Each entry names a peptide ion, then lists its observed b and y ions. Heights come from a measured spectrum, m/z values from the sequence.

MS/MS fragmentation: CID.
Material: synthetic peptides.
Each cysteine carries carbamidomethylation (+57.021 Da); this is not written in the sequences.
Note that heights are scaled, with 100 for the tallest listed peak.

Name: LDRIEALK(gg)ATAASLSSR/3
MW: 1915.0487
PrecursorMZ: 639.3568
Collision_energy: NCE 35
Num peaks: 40
229.118 1 b2
262.151 5 y2
275.153 1 y5 2+
314.177 18 b5 2+
346.190 1 y7 2+
349.183 16 y3
349.695 2 b6 2+
385.219 7 b3
396.714 6 y8 2+
406.237 3 b7 2+
432.233 1 y9 2+
462.267 18 y4
498.303 15 b4
527.306 41 b8 2+
549.299 59 y5
553.302 21 y10 2+
562.825 41 b9 2+
609.844 11 y11 2+
613.349 36 b10 2+
620.336 90 y6
627.346 59 b5
645.362 2 y12 2+
648.867 11 b11 2+
684.386 31 b12 2+
691.373 52 y7
698.383 24 b6
709.884 15 y13 2+
727.902 9 b13 2+
766.426 9 y14 2+
784.444 16 b14 2+
792.421 56 y8
811.467 100 b7
827.960 20 b15 2+
844.476 10 y15 2+
863.458 43 y9
871.476 6 b16 2+
901.990 7 y16 2+
1053.605 7 b8
1105.596 4 y10
1124.642 3 b9

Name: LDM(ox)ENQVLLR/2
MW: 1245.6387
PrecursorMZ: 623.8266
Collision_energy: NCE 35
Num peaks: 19
175.119 3 y1
229.118 3 b2
288.203 42 y2
376.154 14 b3
401.287 78 y3
436.253 5 y7 2+
500.355 46 y4
505.196 15 b4
509.771 100 y8 2+
567.285 37 y9 2+
628.414 5 y5
742.457 34 y6
747.298 17 b6
846.366 29 b7
871.500 35 y7
959.450 25 b8
1018.535 8 y8
1072.534 32 b9
1133.562 5 y9

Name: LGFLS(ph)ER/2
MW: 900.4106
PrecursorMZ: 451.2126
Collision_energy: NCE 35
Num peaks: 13
171.113 36 b2
175.119 12 y1
304.162 24 y2
318.181 53 b3
366.160 100 y5 2+
394.671 9 y6 2+
431.265 19 b4
471.160 58 y3
584.244 39 y4
598.264 2 b5
727.306 3 b6
731.312 47 y5
788.334 48 y6

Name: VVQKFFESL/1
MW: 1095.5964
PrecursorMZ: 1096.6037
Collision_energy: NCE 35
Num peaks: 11
327.203 6 b3
455.298 12 b4
495.245 2 y4
602.366 43 b5
642.313 3 y5
749.434 53 b6
770.408 36 y6
878.477 100 b7
898.467 19 y7
965.509 66 b8
997.535 2 y8

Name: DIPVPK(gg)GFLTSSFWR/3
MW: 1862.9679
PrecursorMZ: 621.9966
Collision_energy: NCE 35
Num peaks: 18
229.118 11 b2
326.171 2 b3
361.198 2 y2
392.193 3 y6 2+
425.239 7 b4
448.735 1 y7 2+
508.267 5 y3
541.306 3 b9 2+
591.830 2 b10 2+
595.299 7 y4
678.862 2 b12 2+
682.331 7 y5
720.375 25 y11 2+
752.396 1 b13 2+
769.909 2 y12 2+
783.378 7 y6
818.436 100 y13 2+
845.435 2 b14 2+

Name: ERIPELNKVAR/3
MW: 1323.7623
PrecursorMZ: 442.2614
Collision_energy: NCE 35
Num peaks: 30
143.579 4 b2 2+
173.116 2 y3 2+
175.119 26 y1
200.121 2 b3 2+
237.163 8 y4 2+
246.156 25 y2
248.648 1 b4 2+
286.151 21 b2
294.185 19 y5 2+
313.169 5 b5 2+
345.224 79 y3
350.727 73 y6 2+
369.711 7 b6 2+
399.235 100 b3
415.248 8 y7 2+
426.732 12 b7 2+
463.775 20 y8 2+
473.319 47 y4
490.780 5 b8 2+
496.288 6 b4
520.317 13 y9 2+
540.314 11 b9 2+
575.833 12 b10 2+
587.362 39 y5
598.367 9 y10 2+
625.330 84 b5
700.446 7 y6
738.414 25 b6
852.457 15 b7
980.552 1 b8

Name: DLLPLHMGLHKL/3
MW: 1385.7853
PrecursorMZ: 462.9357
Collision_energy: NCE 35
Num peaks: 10
229.118 26 b2
342.202 11 b3
349.705 3 y6 2+
397.256 3 y3
418.234 2 y7 2+
439.255 1 b4
474.776 1 y8 2+
523.302 100 y9 2+
579.844 98 y10 2+
628.353 2 b11 2+

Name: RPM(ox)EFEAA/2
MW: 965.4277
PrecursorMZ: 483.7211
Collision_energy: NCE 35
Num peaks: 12
161.092 7 y2
254.161 4 b2
290.135 1 y3
401.197 2 b3
403.679 8 b6 2+
437.203 1 y4
439.197 100 b7 2+
530.239 2 b4
677.308 5 b5
713.281 3 y6
806.350 29 b6
877.387 9 b7

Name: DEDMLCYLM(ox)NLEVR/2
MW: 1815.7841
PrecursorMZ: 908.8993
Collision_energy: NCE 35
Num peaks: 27
274.187 13 y2
360.104 20 b3
403.230 37 y3
491.144 10 b4
516.314 12 y4
604.228 28 b5
607.289 4 y9 2+
630.357 41 y5
663.831 7 y10 2+
729.351 11 y11 2+
764.259 24 b6
777.392 64 y6
786.865 5 y12 2+
851.386 2 y13 2+
890.476 58 y7
927.322 13 b7
1040.406 32 b8
1053.540 56 y8
1187.442 27 b9
1213.570 100 y9
1301.485 7 b10
1326.654 25 y10
1414.569 48 b11
1457.695 2 y11
1543.611 23 b12
1572.722 1 y12
1642.680 42 b13